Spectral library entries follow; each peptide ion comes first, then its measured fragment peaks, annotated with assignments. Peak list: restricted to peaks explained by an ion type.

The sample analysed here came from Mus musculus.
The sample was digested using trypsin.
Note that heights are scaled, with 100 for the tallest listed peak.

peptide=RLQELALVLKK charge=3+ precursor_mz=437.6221
{101.071, 4.0}(imm Q) {102.055, 11.6}(imm E)
{129.102, 58.0}(y(1)-18) {130.087, 6.9}(y(1)-17)
{147.113, 11.6}(y(1)) {157.133, 9.5}(int. LA-28)
{185.128, 8.5}(int. LA) {185.165, 8.5}(int. LV-28)
{191.114, 18.6}(b(3)-17^2) {213.160, 7.7}(int. LV)
{242.186, 18.4}(int. LK) {255.146, 3.4}(b(4)-18^2)
{257.196, 5.3}(y(2)-18) {264.150, 6.8}(b(4)^2)
{270.192, 9.4}(b(2)) {275.207, 19.1}(y(2))
{284.198, 10.5}(int. ALV) {300.725, 7.9}(y(5)^2)
{320.693, 3.6}(b(5)^2) {336.244, 4.9}(y(6)^2)
{388.291, 24.5}(y(3)) {397.282, 3.7}(int. LALV)
{398.250, 22.4}(b(3)) {487.360, 31.3}(y(4))
{499.295, 11.5}(a(4)) {527.293, 100.0}(b(4))
{600.444, 29.4}(y(5)) {612.385, 6.9}(a(5))
{640.377, 34.5}(b(5)) {671.481, 29.3}(y(6))
{683.419, 9.3}(a(6)) {711.414, 38.2}(b(6))
{784.566, 3.3}(y(7)) {824.497, 10.8}(b(7))
Match probability: 99%

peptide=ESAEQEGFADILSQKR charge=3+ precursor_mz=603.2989
{101.071, 17.5}(imm Q) {102.055, 69.1}(a(1))
{120.081, 90.1}(imm F) {159.076, 14.2}(int. SA)
{173.092, 18.3}(int. AE-28) {175.119, 61.9}(y(1))
{177.102, 17.3}(int. GF-28) {189.087, 24.4}(a(2))
{199.071, 37.1}(b(2)-18) {201.087, 56.6}(int. AE)
{201.122, 21.3}(int. LS) {205.097, 15.3}(int. GF)
{217.081, 17.3}(b(2)) {240.098, 35.0}(int. EQ-18)
{258.108, 30.7}(int. EQ) {270.107, 26.3}(b(3)-18)
{303.214, 16.0}(y(2)) {334.139, 18.7}(int. EGF)
{372.739, 21.7}(y(6)^2) {399.151, 19.1}(b(4)-18)
{431.274, 14.9}(y(3)) {465.772, 35.3}(y(8)^2)
{518.304, 92.5}(y(4)) {539.308, 16.1}(y(9)^2)
{567.816, 67.9}(y(10)^2) {623.329, 23.9}(y(11)-18^2)
{631.388, 100.0}(y(5)) {632.342, 30.0}(y(11)^2)
{687.359, 37.6}(y(12)-18^2) {687.856, 79.4}(y(12)-17^2)
{696.369, 19.5}(y(12)^2) {744.477, 59.7}(y(6))
{751.886, 16.8}(y(13)-18^2) {752.388, 19.7}(y(13)-18^2 13C)
{760.887, 13.3}(y(13)^2) {796.413, 17.3}(y(14)^2)
{859.498, 69.9}(y(7)) {930.535, 69.9}(y(8))
{1077.604, 15.9}(y(9)) {1134.628, 31.0}(y(10))
Match probability: 99%

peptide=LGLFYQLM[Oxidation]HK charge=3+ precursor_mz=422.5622
{101.071, 5.1}(imm Q) {110.072, 13.7}(imm H)
{120.081, 100.0}(imm F) {129.102, 15.8}(y(1)-18)
{130.086, 8.3}(y(1)-17) {136.076, 58.7}(imm Y)
{143.118, 39.3}(a(2)) {147.113, 16.0}(y(1))
{171.113, 20.1}(b(2)) {233.165, 11.4}(int. LF-28)
{261.159, 4.7}(int. LF) {266.160, 7.3}(y(2)-18)
{283.144, 20.8}(int. FY-28) {284.171, 12.3}(y(2))
{292.129, 3.9}(int. YQ) {311.136, 4.7}(int. FY)
{318.181, 11.3}(int. GLF) {367.208, 4.9}(y(3)-64)
{418.210, 9.5}(y(6)^2) {431.206, 10.0}(y(3))
{459.743, 4.6}(y(7)-64^2) {480.294, 7.3}(y(4)-64)
{491.744, 13.4}(y(7)^2) {544.291, 15.2}(y(4))
{576.795, 4.5}(y(9)^2) {608.352, 7.2}(y(5)-64)
{655.322, 9.4}(y(5)-17) {672.349, 13.6}(y(5))
{771.414, 15.3}(y(6)-64) {835.412, 19.3}(y(6))
{918.482, 9.3}(y(7)-64) {982.480, 8.6}(y(7))
Match probability: 99%